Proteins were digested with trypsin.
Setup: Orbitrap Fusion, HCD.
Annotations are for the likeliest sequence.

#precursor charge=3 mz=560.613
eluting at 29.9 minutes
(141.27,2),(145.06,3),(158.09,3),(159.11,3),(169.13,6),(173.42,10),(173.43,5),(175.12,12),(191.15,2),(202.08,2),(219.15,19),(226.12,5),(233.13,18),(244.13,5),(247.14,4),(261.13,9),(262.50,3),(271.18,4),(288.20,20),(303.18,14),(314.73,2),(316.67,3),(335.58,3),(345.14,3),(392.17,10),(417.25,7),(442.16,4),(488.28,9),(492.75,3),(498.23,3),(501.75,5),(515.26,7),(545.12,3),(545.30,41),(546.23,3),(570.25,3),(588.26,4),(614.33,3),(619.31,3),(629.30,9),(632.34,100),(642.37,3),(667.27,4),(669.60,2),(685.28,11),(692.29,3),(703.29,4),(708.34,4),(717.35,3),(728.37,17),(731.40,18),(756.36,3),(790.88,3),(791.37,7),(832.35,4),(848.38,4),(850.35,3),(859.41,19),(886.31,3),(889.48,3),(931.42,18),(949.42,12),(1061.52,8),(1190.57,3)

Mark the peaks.
y1 +R 175.12
y2 +L 288.20
y3 +E 417.25
y4 +A 488.28
y5 +G 545.30
y6 +S 632.34
y6++ 316.67
y7 +V 731.40
y9 +GT 889.48
y11 +GN[+0.9840] 1061.52
y12 +E 1190.57
y14++ +DK 717.35
y15++ +F 790.88
b2 +VF 247.14
b5 +DKE 619.31
b8 +GN[+0.9840]G 848.38
b9 +T 949.42
y1-NH3 158.09
y2-NH3 271.18
y6-H2O 614.33
y14-H2O++ 708.34
b9-H2O 931.42
b12-NH3++ 588.26
a2 219.15
int. SG 145.06
int. DK 244.13
int. SGAE 345.14

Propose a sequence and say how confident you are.
VFDKEGN[+0.9840]GTVSGAELR
Posterior probability: 0.98

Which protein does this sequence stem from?
Myosin light chain 3, skeletal muscle isoform (LOC106575818, B5DGT2, Salmo salar), residues 105 to 120; the same sequence is also encoded elsewhere (other genes: 1).

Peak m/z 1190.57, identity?
For m/z 1190.57, the assignment is y12: the last 12 residues (EGNGTVSGAELR), charge 1+.

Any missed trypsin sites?
Cleavage was missed after K4, for a total of 1.